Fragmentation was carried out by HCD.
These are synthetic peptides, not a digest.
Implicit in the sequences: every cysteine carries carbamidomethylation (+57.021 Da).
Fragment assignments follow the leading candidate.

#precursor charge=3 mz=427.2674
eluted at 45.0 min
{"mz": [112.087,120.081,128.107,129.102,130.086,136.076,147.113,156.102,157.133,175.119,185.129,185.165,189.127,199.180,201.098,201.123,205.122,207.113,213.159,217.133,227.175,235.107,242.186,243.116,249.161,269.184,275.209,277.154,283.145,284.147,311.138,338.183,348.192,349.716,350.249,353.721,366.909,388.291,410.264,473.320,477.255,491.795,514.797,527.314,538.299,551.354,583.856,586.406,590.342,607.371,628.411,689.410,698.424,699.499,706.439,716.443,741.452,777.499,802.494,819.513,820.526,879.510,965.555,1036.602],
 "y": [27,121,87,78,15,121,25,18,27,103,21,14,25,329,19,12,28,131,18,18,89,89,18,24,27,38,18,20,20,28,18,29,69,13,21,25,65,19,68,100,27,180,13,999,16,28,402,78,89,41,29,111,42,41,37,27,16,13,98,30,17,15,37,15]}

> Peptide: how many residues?
Peptide length = 10 residues.

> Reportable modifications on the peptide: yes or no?
Modifications to report: none.

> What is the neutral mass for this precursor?
1278.780 Da, calculated as (m/z − 1.00728) × 3.

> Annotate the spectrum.
y1+ (175.119), y2+ (338.183), y4+ (607.371), y5+ (706.439), y5++ (353.721), y6+ (819.513), y6++ (410.264), y7++ (491.795), y8++ (527.314), y9++ (583.856), b2+ (227.175), y3-NH3+ (477.255), y4-NH3+ (590.342), y5-NH3+ (689.410), y6-NH3+ (802.494), y7-NH3+ (965.555), y8-NH3+ (1036.602), a2+ (199.180), int. LA-CO (157.133), int. LA (185.129), int. LV-CO (185.165), int. AY-CO (207.113), int. LV (213.159), int. AY (235.107), int. YL-CO (249.161), int. YL (277.154), int. LAY (348.192), R-NH3 immonium (112.087), Y immonium (136.076)

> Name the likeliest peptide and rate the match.
LLAYLVLRYR (confidence 99%)

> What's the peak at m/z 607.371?
The ion y4+ accounts for m/z 607.371: the last 4 residues (LRYR), charge 1+.

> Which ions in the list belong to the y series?
y1, y2, y4, y5, y6, y7, y8 and y9.